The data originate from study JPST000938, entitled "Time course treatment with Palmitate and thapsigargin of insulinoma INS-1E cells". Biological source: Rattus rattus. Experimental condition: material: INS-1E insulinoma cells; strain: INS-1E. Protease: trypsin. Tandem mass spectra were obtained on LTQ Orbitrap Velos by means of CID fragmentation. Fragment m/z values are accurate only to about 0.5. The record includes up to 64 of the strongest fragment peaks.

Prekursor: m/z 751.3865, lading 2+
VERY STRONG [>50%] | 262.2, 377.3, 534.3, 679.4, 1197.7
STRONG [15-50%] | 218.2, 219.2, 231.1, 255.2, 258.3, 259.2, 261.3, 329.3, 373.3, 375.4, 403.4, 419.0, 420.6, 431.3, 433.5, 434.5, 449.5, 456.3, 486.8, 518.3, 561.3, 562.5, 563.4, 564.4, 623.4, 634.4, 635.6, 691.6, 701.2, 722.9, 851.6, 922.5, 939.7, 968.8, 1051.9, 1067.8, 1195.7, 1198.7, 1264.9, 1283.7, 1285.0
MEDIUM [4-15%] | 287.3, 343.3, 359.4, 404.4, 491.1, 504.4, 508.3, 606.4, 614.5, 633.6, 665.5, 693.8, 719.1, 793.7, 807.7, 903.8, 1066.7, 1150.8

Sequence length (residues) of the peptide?
It has 7 residues.

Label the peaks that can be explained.
y5	968.8
b2	534.3
b3	633.6
b4	793.7
b5	922.5
y1-H2O	433.5
y3-H2O	691.6
y6-NH3	1066.7

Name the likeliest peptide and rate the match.
[iTRAQ8plex]-NDVC[Carbamidomethyl]EEK[iTRAQ8plex], 90%

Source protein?
Zinc finger protein 609 (Zfp609, D4ACN4, Rattus norvegicus), residues 941 to 947.

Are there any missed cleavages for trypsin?
The peptide contains none.

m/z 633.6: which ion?
m/z 633.6: b3, the first 3 residues (NDV), charge 1+.

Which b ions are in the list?
b2, b3, b4 and b5.